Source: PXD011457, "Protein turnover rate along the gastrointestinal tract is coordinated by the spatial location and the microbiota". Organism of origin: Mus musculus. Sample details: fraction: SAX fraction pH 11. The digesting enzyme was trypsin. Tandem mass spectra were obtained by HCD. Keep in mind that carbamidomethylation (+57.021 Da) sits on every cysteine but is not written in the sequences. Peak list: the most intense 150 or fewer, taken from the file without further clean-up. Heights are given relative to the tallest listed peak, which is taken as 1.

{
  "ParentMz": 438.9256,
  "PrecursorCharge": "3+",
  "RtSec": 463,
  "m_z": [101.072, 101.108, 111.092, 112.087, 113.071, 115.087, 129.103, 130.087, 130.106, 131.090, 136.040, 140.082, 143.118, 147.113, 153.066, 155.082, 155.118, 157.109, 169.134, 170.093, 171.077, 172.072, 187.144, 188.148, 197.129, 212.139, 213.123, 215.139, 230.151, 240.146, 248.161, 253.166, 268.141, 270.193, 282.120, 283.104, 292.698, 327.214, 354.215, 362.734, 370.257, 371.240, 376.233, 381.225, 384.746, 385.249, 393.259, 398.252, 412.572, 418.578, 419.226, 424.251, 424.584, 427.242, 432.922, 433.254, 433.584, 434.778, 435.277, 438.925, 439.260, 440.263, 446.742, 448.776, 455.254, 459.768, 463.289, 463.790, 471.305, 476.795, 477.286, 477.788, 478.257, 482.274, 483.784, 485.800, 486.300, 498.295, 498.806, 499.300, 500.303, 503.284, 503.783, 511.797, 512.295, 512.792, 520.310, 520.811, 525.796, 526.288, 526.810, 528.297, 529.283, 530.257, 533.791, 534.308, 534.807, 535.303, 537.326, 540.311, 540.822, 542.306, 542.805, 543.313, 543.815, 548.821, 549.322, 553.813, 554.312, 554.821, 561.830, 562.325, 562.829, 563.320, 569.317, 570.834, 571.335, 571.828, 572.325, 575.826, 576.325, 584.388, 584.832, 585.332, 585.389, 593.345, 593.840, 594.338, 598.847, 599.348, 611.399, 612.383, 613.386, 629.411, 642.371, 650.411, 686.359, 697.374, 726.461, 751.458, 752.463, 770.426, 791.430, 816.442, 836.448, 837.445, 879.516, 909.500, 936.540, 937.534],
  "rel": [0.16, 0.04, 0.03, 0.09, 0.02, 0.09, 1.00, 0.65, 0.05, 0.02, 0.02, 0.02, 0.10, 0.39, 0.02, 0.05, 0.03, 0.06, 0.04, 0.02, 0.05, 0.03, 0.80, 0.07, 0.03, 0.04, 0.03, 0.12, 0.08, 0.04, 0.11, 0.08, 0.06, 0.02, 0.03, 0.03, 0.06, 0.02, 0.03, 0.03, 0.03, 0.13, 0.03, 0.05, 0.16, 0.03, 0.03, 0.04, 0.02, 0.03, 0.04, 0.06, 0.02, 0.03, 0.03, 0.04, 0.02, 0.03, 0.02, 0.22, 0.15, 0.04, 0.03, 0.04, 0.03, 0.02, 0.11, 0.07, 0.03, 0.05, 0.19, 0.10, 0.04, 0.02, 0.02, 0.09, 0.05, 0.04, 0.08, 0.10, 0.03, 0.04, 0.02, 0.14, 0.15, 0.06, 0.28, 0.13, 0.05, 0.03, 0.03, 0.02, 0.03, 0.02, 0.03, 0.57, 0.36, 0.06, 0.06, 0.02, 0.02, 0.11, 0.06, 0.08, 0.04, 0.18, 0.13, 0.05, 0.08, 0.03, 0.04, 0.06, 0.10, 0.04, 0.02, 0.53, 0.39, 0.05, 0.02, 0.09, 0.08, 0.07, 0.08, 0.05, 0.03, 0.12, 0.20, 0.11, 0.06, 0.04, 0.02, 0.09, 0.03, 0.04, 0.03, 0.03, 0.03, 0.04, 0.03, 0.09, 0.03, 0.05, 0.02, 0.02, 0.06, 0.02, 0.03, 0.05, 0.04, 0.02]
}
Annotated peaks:
ion	m/z
y1	147.113
y2	248.161
y4	419.226
b2	215.139
b3	371.240
b4	499.300
b5	612.383
b6(2+)	384.746
b7(2+)	448.776
b8(2+)	477.286
b9(2+)	534.308
b10(2+)	584.832
y1-H2O	129.103
y1-NH3	130.087
y2-H2O	230.151
y5-NH3	530.257
y6-NH3	686.359
y9-NH3(2+)	542.306
y10-NH3(2+)	598.847
b2-H2O	197.129
b3-NH3	354.215
b4-NH3	482.274
b6-NH3	751.458
b6-NH3(2+)	376.233
b7-NH3	879.516
b8-NH3	936.540
b9-NH3(2+)	525.796
b10-H2O(2+)	575.826
a2	187.144
a4	471.305
a5	584.388
prec-H2O(3+)	432.922
prec-NH3(3+)	433.254
prec(3+)	438.925
int(GN)	172.072
int(LR)	270.193
int(LRQ)	398.252
Q immonium	101.072
K immonium	101.108
R-NH3 immonium	112.087
y1-H2O M+1	130.106
y1-NH3 M+1	131.090
a2 M+1	188.148
b6(2+) M+1	385.249
prec(3+) M+1	439.260
b8(2+) M+1	477.788
b4 M+1	500.303
b9(2+) M+1	534.807
y9-NH3(2+) M+1	542.805
b10-H2O(2+) M+1	576.325
b10(2+) M+1	585.332
a5 M+1	585.389
y10-NH3(2+) M+1	599.348
b5 M+1	613.386
b6-NH3 M+1	752.463
Best hit: TLRQIRQGNTK 0.99
Mods: none; Share of listed intensity explained: 55%; Backbone bonds with an ion: 9 of 10; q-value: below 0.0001